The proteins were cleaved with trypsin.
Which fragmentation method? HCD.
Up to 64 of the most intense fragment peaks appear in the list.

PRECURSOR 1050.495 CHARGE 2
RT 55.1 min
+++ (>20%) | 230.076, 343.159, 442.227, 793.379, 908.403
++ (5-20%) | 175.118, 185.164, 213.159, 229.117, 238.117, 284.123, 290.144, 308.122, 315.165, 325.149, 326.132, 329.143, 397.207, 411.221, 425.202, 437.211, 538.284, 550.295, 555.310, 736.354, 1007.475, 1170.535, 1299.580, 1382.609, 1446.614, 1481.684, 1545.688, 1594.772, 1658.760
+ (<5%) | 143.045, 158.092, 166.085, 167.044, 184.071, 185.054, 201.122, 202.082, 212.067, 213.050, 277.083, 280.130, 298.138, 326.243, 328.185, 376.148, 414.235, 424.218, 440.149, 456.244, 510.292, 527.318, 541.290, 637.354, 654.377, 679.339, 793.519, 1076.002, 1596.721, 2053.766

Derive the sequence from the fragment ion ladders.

The neutral mass calculated from the precursor m/z 1050.495 and charge 2+ is 2098.975 Da.

y series, reading in from the C-terminus, initial value water plus a proton (19.018):
y1 175.118: +156.100 = R
y2 290.144: +115.026 = D
y3 437.211: +147.067 = F
y4 550.295: +113.084 = L/I
y5 679.339: +129.044 = E
y6 736.354: +57.015 = G
y7 793.379: +57.025 = G
y8 908.403: +115.024 = D
y9 1007.475: +99.072 = V
y10 1170.535: +163.060 = Y
y11 1299.580: +129.045 = E
y12 1446.614: +147.034 = M(+15.99)
y13 1545.688: +99.074 = V
y14 1658.760: +113.072 = L/I
Going from the last y ion to the whole peptide (MH+): 441.22 = a gap that this step does not resolve

Reading the b ions from the N-terminus, with a proton (1.007) as the start:
b2 230.076: +229.069 = tentatively D + N, order unknown
b3 343.159: +113.083 = L/I
b4 442.227: +99.068 = V
b5 555.310: +113.083 = L/I
b6 654.377: +99.067 = V

Reading, N- to C-terminus: <gap 229.069>LVLVM(ox)EYVDGGELFDR (unresolved stretches are given as masses). Leu and Ile weigh the same, so both are written L.

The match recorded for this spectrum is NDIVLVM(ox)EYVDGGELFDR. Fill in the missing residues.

229.069 Da is ND, whose residues add up to 229.070.
Its calculated mass is 2098.988 Da, and the precursor gives 2098.975.

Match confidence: 99%
What each peak is: 343.159 b(3), 793.379 y(7), 442.227 b(4), 230.076 b(2), 908.403 y(8), 1382.609 y(12)-CH4SO, 550.295 y(4), 1007.475 y(9), 175.118 y(1), 1170.535 y(10), 1299.580 y(11), 555.310 b(5), 437.211 y(3), 213.159 internal IV, 185.164 internal IV-CO, 1446.614 y(12), 326.132 b(3)-NH3, 1481.684 y(13)-CH4SO, 315.165 a(3), 425.202 b(4)-NH3, 290.144 y(2), 325.149 b(3)-H2O, 1545.688 y(13), 1594.772 y(14)-CH4SO, 229.117 internal DI, 538.284 b(5)-NH3, 1658.760 y(14), 736.354 y(6), 329.143 internal VDGG, 527.318 a(5), 202.082 a(2), 328.185 internal DIV, 201.122 internal DI-CO, 212.067 b(2)-H2O, 654.377 b(6), 277.083 internal M(ox)E, 637.354 b(6)-NH3, 326.243 internal IVL, 424.218 b(4)-H2O, 440.149 internal M(ox)EY, 414.235 a(4), 158.092 y(1)-NH3, 679.339 y(5), 376.148 internal VM(ox)E, 213.050 b(2)-NH3